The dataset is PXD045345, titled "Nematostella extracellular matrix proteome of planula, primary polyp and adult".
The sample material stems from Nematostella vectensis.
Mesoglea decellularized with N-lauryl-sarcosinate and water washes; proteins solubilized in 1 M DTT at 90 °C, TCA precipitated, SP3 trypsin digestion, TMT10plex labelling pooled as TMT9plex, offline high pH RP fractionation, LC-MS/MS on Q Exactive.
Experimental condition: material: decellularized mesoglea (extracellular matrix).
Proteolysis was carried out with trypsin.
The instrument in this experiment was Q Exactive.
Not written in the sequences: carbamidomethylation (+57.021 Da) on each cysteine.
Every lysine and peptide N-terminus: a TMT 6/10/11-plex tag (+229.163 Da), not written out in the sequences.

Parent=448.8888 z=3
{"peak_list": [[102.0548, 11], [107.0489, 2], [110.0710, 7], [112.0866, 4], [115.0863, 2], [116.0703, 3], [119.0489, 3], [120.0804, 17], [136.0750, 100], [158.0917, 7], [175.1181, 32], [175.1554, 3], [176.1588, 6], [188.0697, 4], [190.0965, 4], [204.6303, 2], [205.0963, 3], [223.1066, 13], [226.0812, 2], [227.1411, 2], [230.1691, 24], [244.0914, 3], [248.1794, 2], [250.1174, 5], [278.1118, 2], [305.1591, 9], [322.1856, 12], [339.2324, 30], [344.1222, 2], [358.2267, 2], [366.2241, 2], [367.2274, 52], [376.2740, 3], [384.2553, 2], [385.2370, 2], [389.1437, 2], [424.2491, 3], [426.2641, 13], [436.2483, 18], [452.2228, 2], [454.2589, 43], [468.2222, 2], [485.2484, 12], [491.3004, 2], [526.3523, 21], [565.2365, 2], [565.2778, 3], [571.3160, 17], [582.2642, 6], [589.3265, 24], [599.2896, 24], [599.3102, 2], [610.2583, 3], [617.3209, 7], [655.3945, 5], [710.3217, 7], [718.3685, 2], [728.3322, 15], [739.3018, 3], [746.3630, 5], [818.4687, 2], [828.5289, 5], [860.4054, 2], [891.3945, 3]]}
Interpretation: HSYENYFR
Match probability: 0.99
PTMs: only the fixed ones
Molecular formula: C59[13C]4H86N15[15N]O17
Mass error: -1.2 ppm
Source protein: G-protein coupled receptors family 1 profile domain-containing protein (NEMVEDRAFT_v1g243885, A7SA37)
Residues: 173-180
Protein's organism: Nematostella vectensis
Neutral mass: 1343.645 Da
Marked peaks: imm Y = 136.08, b(1) = 367.23, b(2) = 454.26, y(1) = 175.12, a(1) = 339.23, y(4) = 599.29, a(3) = 589.33, tag ion = 230.17, b(2)-H2O = 436.25, imm F = 120.08, y(5) = 728.33, a(2) = 426.26, y(2) = 322.19, y(3) = 485.25, imm E = 102.05, y(2)-NH3 = 305.16, imm H = 110.07, y(1)-NH3 = 158.09, y(5)-H2O = 710.32, b(3) = 617.32, y(4)-NH3 = 582.26, int. NY-CO = 250.12, b(4) = 746.36, imm R-NH3 = 112.09, int. EN = 244.09, y(6) = 891.39, int. EN-H2O = 226.08, y(3)-NH3 = 468.22, b(3)-H2O = 599.31, b(5) = 860.41, int. NY = 278.11, a(4) = 718.37